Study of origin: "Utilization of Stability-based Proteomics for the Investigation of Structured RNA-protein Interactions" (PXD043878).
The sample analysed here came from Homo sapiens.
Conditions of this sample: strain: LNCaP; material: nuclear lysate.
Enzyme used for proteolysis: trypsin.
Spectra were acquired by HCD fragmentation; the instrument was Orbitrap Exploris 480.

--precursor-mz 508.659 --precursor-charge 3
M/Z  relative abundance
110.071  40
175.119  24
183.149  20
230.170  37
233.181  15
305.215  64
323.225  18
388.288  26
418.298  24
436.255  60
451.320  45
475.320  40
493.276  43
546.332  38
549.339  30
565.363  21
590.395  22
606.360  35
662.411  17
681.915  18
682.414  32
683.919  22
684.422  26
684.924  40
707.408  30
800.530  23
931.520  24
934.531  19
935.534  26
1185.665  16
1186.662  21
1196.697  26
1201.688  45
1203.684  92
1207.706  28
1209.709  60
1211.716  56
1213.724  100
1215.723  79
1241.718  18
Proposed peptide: [TMTpro]-LGMTPIRK[TMTpro] - 0.99
Formula: C56[13C]14H124N14[15N]4O16S
Bond coverage: 5 of 7
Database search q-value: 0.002
Source protein: Structural maintenance of chromosomes flexible hinge domain-containing protein 1 (SMCHD1, A6NHR9)
Residues: 1959-1966
Precursor neutral mass: 1522.955 Da
Stretches of unproven order: P5-R7
Fragment assignments: 451.32 y1 | 418.30 b1 | 475.32 b2 | 606.36 b3 | 707.41 b4 | 590.40 y2-NH3 | 800.53 y4-NH3 | 305.22 cleaved tag